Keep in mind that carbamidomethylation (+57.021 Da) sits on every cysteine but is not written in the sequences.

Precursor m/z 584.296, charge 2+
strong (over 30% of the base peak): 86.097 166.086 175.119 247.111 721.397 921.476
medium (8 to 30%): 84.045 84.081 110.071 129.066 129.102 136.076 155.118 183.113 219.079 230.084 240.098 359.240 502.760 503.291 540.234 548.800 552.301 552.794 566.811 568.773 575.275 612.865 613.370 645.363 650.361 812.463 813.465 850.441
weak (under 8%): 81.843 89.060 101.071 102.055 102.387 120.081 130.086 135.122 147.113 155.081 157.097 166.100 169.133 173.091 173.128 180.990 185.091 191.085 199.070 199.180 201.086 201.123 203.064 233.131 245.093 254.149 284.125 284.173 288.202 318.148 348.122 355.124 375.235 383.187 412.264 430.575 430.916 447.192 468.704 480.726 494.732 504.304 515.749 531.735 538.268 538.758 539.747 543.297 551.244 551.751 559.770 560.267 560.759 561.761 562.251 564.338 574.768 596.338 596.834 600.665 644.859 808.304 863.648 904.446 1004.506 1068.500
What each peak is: y1 +R 175.119, y2 +L 288.202, y3 +S 375.235, y4 +Q 503.291, y5 +F 650.361, y6 +A 721.397, y7 +E 850.441, y8 +A 921.476, b2 +VM(ox) 247.111, b3 +A 318.148, b4 +E 447.192, y8-17 904.446, b2-64 183.113, b3-64 254.149, int(M(ox)AE) 348.122, E-18 immonium 84.045, L/I immonium 86.097, Q immonium 101.071, E immonium 102.055, F immonium 120.081
Peptide candidates:
1. VM(ox)AEAFQSLR (prob. 99%)
Chemical formula: C50H82N14O16S
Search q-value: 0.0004
Organism: Mus musculus
Order not fixed by the main ion series: V1-M2

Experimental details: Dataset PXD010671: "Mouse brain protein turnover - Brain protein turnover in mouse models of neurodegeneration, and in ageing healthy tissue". Species: Mus musculus. Conditions of this sample: medium: heavy lysine (13C6-lysine) diet. The proteins underwent trypsin digestion. The instrument was Q Exactive, and the fragmentation method was HCD.